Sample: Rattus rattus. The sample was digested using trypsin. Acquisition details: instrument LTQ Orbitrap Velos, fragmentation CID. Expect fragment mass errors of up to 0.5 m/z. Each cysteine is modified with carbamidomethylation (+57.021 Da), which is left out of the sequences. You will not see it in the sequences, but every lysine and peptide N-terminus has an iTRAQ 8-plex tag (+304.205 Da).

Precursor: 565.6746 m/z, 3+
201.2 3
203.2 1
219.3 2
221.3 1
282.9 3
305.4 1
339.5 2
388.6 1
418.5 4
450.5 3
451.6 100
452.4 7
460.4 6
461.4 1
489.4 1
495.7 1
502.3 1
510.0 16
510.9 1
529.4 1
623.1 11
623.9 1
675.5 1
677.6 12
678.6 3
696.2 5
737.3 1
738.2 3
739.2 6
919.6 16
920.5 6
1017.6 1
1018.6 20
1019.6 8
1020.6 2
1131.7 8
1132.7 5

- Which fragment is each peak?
  y2 2+ 282.9, y3 2+ 339.5, b1 418.5, b6-H2O 2+ or y1 451.6, b6 2+ 460.4, b2 489.4, b7 2+ 510.0, b9 2+ 623.1, b4 675.5, y3 677.6, y3 M+1 678.6, b6 919.6, b6 M+1 920.5, b7 1018.6, b7 M+1 1019.6, b8 1131.7, b8 M+1 1132.7

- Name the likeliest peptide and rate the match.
  IAGEDEVLLK (0.99)

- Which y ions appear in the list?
  y2 and y3.

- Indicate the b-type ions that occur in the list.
  b1, b2, b4, b6, b7, b8 and b9.